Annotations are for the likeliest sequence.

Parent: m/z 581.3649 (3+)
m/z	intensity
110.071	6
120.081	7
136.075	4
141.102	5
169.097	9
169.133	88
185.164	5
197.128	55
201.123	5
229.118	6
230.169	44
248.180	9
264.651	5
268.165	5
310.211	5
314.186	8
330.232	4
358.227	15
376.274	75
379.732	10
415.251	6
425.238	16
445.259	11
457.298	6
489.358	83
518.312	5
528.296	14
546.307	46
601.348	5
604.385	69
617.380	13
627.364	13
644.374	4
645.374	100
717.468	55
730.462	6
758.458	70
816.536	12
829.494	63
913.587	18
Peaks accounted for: [(376.27, "y1"), (489.36, "y2"), (604.39, "y3"), (717.47, "y4"), (816.54, "y5"), (913.59, "y6"), (457.30, "y6²⁺"), (358.23, "b1"), (445.26, "b2"), (546.31, "b3"), (645.37, "b4"), (758.46, "b5"), (829.49, "b6"), (528.30, "b3-H2O"), (627.36, "b4-H2O"), (330.23, "a1"), (518.31, "a3"), (617.38, "a4"), (730.46, "a5"), (141.10, "internal-AP-CO"), (169.10, "internal-AP"), (169.13, "internal-PV-CO"), (197.13, "internal-PV"), (201.12, "internal-TV"), (229.12, "internal-ID"), (268.17, "internal-APV"), (310.21, "internal-PVI"), (425.24, "internal-PVID"), (230.17, "intact tag")]
Ranking:
#1 (+229.16)-QSTVLAPVIDLK(+229.16)	99%
Elemental formula: C74[13C]8H142N16[15N]2O22
Bonds covered: 11 of 11
From protein: Splicing factor 45 (Rbm17, Q8JZX4)
Observed mass: 1741.073 Da
Residues the ladder does not order: none

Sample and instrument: The biological source of the sample is Mus musculus. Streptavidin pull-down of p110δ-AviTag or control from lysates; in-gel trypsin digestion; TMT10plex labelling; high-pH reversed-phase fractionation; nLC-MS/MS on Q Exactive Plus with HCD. The proteins were cleaved with trypsin. The peptide ions were fragmented by HCD; the mass spectrometer was Q Exactive Plus.